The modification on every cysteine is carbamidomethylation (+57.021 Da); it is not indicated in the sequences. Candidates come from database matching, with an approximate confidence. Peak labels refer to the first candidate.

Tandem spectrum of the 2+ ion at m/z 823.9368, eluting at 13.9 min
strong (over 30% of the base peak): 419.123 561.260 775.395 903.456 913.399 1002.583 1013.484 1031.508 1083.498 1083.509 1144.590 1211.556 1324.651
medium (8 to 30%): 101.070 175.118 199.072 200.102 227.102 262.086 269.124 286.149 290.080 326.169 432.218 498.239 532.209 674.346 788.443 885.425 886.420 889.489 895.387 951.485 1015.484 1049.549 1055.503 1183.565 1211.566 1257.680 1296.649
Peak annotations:
y7	788.443
y8	889.489
y9	1002.583
b2	290.080
b3	419.123
b4	532.209
a2	262.086
Q immonium	101.070
Shortlist:
#1 CEELLLTAQLESIK: 90%
Molecular formula: C71H123N17O25S | Monoisotopic mass: 1645.8597 Da | Cleavages seen: 6 of 13 | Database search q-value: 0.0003 | Precursor neutral mass: 1645.859 Da

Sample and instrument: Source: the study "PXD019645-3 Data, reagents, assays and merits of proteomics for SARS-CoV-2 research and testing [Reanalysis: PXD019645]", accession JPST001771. Enzymatic digestion was performed using trypsin. Instrument for these spectra: Orbitrap Fusion Lumos.